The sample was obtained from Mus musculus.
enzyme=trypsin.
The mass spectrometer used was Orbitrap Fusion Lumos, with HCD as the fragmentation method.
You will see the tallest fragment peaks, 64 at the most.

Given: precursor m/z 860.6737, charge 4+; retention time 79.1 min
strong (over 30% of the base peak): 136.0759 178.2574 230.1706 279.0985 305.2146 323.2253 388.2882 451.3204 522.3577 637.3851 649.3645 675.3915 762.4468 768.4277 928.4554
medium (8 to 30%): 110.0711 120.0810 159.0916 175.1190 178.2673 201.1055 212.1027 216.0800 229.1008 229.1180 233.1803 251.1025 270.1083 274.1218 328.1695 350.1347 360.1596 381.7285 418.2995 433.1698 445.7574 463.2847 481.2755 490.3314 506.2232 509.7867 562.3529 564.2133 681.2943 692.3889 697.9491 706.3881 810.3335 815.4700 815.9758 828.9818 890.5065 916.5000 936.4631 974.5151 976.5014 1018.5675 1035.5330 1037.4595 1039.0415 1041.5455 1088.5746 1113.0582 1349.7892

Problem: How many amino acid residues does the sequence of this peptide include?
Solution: Length: 25 residues.

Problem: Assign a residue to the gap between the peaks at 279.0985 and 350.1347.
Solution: Gap of 71.0362 observed, consistent with residue mass 71.0371 for alanine (A).

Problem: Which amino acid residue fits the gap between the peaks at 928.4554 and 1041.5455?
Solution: The residue matching the gap of 113.0901 is leucine or isoleucine (L/I), residue mass 113.0841.

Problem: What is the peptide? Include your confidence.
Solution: {"YDATMVEINPMVEDSDGK(tmtpro)VLC(cam)MDAK(tmtpro)": "firm, 99%"}

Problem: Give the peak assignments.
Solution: 451.3204 -> y1; 522.3577 -> y2; 637.3851 -> y3; 305.2146 -> cleaved tag; 928.4554 -> y5; 768.4277 -> y4; 136.0759 -> imm(Y); 279.0985 -> b2; 1041.5455 -> y6; 433.1698 -> b4-H2O; 328.1695 -> int(PMV); 815.9758 -> y9(2+) isotope; 681.2943 -> b6; 916.5000 -> y11(2+); 350.1347 -> b3; 692.3889 -> int(SDGK(tmtpro)); 810.3335 -> b7; 564.2133 -> b5-H2O; 815.4700 -> y9(2+); 251.1025 -> a2; 360.1596 -> int(MVE); 1037.4595 -> b9

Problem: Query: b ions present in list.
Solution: b2, b3, b6, b7 and b9.

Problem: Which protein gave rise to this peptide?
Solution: Succinate--CoA ligase [ADP-forming] subunit beta, mitochondrial (Sucla2, Q9Z2I9), residues 250 to 274.

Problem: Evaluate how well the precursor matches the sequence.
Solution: theoretical_mz=860.6742; error=-0.6 ppm.